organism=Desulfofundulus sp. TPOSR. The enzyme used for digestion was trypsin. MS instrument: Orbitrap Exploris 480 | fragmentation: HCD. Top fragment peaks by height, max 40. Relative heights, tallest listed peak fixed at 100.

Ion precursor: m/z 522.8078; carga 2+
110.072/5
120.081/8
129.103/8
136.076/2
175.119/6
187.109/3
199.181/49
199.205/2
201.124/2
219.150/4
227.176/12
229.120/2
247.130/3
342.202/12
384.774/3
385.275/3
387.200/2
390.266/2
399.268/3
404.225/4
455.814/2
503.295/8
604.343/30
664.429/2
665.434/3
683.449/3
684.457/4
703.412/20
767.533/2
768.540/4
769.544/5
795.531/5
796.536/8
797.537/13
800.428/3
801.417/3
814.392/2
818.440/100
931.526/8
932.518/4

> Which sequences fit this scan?
LIDVTVQTR
Estimated probability: 99%

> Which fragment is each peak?
175.119: y1, 404.225: y3, 503.295: y4, 604.343: y5, 703.412: y6, 818.440: y7, 931.526: y8, 227.176: b2, 342.202: b3, 387.200: y3-NH3, 800.428: y7-H2O, 801.417: y7-NH3, 199.181: a2, 201.124: internal VT, 229.120: internal ID

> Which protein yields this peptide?
Hydantoinase/oxoprolinase family protein (GFC01_15055, A0A6N7ITV6, Desulfofundulus thermobenzoicus), residues 538 to 546 (shared; other genes: 1).